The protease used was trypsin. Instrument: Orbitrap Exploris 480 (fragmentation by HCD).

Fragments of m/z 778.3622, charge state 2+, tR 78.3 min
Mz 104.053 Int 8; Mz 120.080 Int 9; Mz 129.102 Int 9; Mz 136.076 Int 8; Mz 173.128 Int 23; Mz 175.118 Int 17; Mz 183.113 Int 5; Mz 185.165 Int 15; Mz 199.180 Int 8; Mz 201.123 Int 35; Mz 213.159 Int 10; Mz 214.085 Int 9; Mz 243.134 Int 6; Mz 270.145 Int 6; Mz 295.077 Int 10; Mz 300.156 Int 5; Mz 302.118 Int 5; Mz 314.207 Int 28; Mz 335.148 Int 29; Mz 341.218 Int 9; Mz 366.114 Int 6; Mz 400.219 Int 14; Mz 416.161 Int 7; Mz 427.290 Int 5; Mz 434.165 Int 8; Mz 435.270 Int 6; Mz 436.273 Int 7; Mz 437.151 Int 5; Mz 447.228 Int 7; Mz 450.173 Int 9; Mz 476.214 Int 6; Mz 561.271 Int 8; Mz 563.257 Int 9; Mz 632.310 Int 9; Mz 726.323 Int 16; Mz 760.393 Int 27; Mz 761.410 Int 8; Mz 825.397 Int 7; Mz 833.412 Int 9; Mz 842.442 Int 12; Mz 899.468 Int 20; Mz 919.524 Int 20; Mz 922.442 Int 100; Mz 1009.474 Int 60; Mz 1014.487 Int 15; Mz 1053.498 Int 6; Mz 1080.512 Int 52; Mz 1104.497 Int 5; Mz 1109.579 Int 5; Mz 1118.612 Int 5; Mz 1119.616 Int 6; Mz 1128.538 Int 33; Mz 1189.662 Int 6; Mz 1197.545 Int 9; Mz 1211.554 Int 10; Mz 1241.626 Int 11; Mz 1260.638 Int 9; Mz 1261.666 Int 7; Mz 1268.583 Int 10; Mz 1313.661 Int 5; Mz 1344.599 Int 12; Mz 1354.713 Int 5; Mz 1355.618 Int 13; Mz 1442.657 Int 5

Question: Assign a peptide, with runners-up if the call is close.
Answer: LSSGMASPVYIDC[Carbamidomethyl]R
P(correct): 0.99

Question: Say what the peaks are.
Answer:
Imm-M: 104.053
Imm-Y: 136.076
a2: 173.128
y1: 175.118
b2-H2O: 183.113
b2: 201.123
b3-H2O: 270.145
y2: 335.148
y3: 450.173
b5: 476.214
y4: 563.257
y5: 726.323
y6: 825.397
y7: 922.442
y8: 1009.474
y9: 1080.512
y10: 1211.554
y11: 1268.583
y12: 1355.618
y13: 1442.657
Probable co-eluting peptide: TVLINDGPLANGASGR (2+, m/z 777.92): b3 314.207, b4 427.290, y5 447.228, y6 561.271, y7 632.310, y9 842.442, y10 899.468, y11 1014.487, y12 1128.538, y13 1241.626